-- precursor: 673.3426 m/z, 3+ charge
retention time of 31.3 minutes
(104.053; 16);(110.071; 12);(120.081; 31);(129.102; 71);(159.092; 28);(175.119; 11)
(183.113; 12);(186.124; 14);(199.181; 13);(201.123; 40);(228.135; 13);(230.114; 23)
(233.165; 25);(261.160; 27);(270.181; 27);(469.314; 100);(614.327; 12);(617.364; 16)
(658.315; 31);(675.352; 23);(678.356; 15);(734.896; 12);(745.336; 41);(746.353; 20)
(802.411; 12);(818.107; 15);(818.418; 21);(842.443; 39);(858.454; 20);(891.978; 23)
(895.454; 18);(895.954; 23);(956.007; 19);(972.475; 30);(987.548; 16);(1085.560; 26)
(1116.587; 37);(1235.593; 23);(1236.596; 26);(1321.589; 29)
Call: EVWIERDDFMLDPPKK
Estimated confidence: 0.90
PTMs: none
Formula: C92H140N22O27S
Calculated mass: 2016.9979 Da
Error: +4.0 ppm
Backbone bonds with an ion: 4 of 15
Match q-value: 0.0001
Protein match: Glutamine--tRNA ligase (glnS, B2UNE7)
Residues: 387-402
Protein's organism: Akkermansia muciniphila
Measured neutral mass: 2017.006 Da
Stretches of unproven order: E1-V2, I4-M10, L11-D12, P13-K16
Explained peaks: 469.314 [y4], 802.411 [y13(2+)], 895.454 [y14(2+)], 1321.589 [b10], 129.102 [y1-H2O], 201.123 [a2], 104.053 [M immonium], 120.081 [F immonium], 159.092 [W immonium], 895.954 [y14(2+) M+1]

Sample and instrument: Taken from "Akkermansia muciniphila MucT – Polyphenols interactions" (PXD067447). The sample under study is from Akkermansia muciniphila ATCC BAA-835. Recorded for this sample: strain: MucT (ATCC BAA-835); material: cells; medium: basal medium; treatment: vehicle control; time: 12 h. The proteins were cleaved with trypsin. Acquired on Orbitrap Exploris 480 with HCD.